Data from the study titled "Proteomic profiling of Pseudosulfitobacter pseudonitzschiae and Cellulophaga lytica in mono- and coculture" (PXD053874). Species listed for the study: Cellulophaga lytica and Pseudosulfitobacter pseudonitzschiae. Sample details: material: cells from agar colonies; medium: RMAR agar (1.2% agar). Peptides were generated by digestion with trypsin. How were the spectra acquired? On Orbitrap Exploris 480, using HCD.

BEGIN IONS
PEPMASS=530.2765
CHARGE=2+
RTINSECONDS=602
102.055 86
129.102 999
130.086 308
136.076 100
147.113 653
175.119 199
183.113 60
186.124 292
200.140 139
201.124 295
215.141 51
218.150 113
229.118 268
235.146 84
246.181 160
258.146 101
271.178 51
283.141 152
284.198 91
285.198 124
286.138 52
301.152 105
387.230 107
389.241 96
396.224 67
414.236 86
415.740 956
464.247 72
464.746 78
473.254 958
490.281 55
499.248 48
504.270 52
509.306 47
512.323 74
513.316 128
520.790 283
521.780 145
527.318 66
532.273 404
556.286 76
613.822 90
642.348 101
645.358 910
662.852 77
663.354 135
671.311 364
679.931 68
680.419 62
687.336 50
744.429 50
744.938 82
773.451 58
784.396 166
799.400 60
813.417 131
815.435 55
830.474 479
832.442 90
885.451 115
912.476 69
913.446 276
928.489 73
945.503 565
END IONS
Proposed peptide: NLRGDDLEK [98%]
Mods: none
Error: +2.6 ppm
Bond coverage: 5 of 8
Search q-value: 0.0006
Organism: Cellulophaga lytica
Measured neutral mass: 1058.538 Da
Order not fixed by the main ion series: L2-D5
Assigned peaks: 129.102 [y_1-H2O] | 473.254 [y_8 2+] | 147.113 [y_1] | 945.503 [y_8] | 671.311 [b_6] | 130.086 [y_1-NH3] | 913.446 [b_8] | 784.396 [b_7] | 200.140 [a_2] | 258.146 [y_2-H2O] | 389.241 [y_3] | 102.055 [imm(E)] | 464.746 [y_8-NH3 2+] | 556.286 [b_5] | 464.247 [y_8-H2O 2+] | 504.270 [y_4]
Probable co-eluting peptide: IDGKLDGNVK, 2+, precursor 529.80. Ions: 229.118 [b_2] | 246.181 [y_2] | 414.236 [b_4] | 527.318 [b_5] | 532.273 [y_5] | 642.348 [b_6] | 645.358 [y_6] | 773.451 [y_7] | 813.417 [b_8] | 830.474 [y_8] | 912.476 [b_9]